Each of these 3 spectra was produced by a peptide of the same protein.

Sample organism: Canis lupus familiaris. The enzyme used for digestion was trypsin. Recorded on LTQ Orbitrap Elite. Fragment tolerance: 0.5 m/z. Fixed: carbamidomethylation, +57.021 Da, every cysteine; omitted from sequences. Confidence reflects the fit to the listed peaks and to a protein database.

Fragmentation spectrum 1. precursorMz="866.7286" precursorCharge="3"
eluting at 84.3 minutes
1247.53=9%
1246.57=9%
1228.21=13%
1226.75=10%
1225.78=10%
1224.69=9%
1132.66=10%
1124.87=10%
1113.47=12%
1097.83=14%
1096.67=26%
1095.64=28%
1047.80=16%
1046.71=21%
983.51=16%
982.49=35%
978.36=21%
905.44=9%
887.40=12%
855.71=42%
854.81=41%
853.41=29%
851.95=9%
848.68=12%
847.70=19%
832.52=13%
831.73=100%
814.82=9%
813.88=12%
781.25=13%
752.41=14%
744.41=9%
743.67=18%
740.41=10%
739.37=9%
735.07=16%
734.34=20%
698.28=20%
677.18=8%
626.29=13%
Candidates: {"EEFTHTCPEDKEIENTYASVAK": "99%"}
Ions assigned:
1247.53=9% (?)
1246.57=9% (b10)
1228.21=13% (?)
1226.75=10% (?)
1225.78=10% (?)
1224.69=9% (y11)
1132.66=10% (b19-H2O++)
1124.87=10% (?)
1113.47=12% (b9-H2O)
1097.83=14% (?)
1096.67=26% (?)
1095.64=28% (y10)
1047.80=16% (?)
1046.71=21% (y18++)
983.51=16% (y9 iso1)
982.49=35% (y9)
978.36=21% (y17++)
905.44=9% (b7)
887.40=12% (b7-H2O)
855.71=42% (?)
854.81=41% (?)
853.41=29% (y8)
851.95=9% (?)
848.68=12% (?)
847.70=19% (y15++)
832.52=13% (?)
831.73=100% (?)
814.82=9% (?)
813.88=12% (?)
781.25=13% (?)
752.41=14% (b12++)
744.41=9% (?)
743.67=18% (?)
740.41=10% (?)
739.37=9% (y7)
735.07=16% (?)
734.34=20% (y13++)
698.28=20% (y18+++)
677.18=8% (y12++)
626.29=13% (b5-H2O)

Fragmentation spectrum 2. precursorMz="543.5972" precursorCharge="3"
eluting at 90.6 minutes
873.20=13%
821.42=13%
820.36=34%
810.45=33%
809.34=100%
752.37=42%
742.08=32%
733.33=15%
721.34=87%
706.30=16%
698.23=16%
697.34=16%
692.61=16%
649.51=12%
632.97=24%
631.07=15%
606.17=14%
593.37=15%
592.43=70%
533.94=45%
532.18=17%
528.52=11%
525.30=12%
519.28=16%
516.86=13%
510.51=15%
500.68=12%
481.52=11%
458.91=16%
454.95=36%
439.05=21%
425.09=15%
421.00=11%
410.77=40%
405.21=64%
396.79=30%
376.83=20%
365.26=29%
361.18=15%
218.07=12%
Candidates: {"NKESFDVGCNLFAK": "99%"}
Ions assigned:
873.20=13% (?)
821.42=13% (b7 iso1)
820.36=34% (b7)
810.45=33% (y7 iso1)
809.34=100% (y7)
752.37=42% (y6)
742.08=32% (b13++)
733.33=15% (?)
721.34=87% (b6)
706.30=16% (b12++)
698.23=16% (?)
697.34=16% (b12-H2O++)
692.61=16% (?)
649.51=12% (?)
632.97=24% (b11++)
631.07=15% (?)
606.17=14% (b5)
593.37=15% (y5 iso1)
592.43=70% (y5)
533.94=45% (?)
532.18=17% (?)
528.52=11% (?)
525.30=12% (?)
519.28=16% (b9++)
516.86=13% (?)
510.51=15% (?)
500.68=12% (?)
481.52=11% (?)
458.91=16% (?)
454.95=36% (y8++)
439.05=21% (?)
425.09=15% (?)
421.00=11% (?)
410.77=40% (b7++)
405.21=64% (y7++)
396.79=30% (?)
376.83=20% (y6++)
365.26=29% (y3)
361.18=15% (b6++)
218.07=12% (y2)

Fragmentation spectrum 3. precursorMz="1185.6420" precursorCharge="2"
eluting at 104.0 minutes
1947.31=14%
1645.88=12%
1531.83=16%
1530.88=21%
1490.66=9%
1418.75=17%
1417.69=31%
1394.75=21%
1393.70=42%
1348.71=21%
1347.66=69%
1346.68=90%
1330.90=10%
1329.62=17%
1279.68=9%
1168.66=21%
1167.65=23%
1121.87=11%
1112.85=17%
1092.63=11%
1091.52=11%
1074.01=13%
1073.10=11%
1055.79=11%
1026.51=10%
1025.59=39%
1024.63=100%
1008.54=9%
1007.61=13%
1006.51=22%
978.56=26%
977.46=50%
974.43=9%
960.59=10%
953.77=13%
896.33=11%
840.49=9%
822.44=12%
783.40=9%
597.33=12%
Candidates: {"KPEELKDLAPGTNPPFLVYNK": "99%"}
Ions assigned:
1947.31=14% (?)
1645.88=12% (y15)
1531.83=16% (y14 iso1)
1530.88=21% (y14)
1490.66=9% (b14)
1418.75=17% (y13 iso1)
1417.69=31% (y13)
1394.75=21% (b13 iso1)
1393.70=42% (b13)
1348.71=21% (?)
1347.66=69% (y12 iso1)
1346.68=90% (y12)
1330.90=10% (?)
1329.62=17% (y12-NH3)
1279.68=9% (b12)
1168.66=21% (?)
1167.65=23% (?)
1121.87=11% (y20++)
1112.85=17% (b20++ or y20-H2O++)
1092.63=11% (?)
1091.52=11% (y9)
1074.01=13% (?)
1073.10=11% (y19++)
1055.79=11% (b19++)
1026.51=10% (?)
1025.59=39% (b9 iso1)
1024.63=100% (b9)
1008.54=9% (?)
1007.61=13% (?)
1006.51=22% (b9-H2O)
978.56=26% (y8 iso1)
977.46=50% (y8)
974.43=9% (?)
960.59=10% (y8-NH3)
953.77=13% (?)
896.33=11% (?)
840.49=9% (b7)
822.44=12% (b7-H2O)
783.40=9% (y6)
597.33=12% (b5)

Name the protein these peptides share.
Chloride intracellular channel protein (CLIC2, A0A8C0TF26).

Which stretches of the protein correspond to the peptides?
KPEELKDLAPGTNPPFLVYNK (49-69), NKESFDVGCNLFAK (98-111), EEFTHTCPEDKEIENTYASVAK (215-236).

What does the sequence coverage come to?
The sequence coverage is 57 of 239 residues, equal to 24%.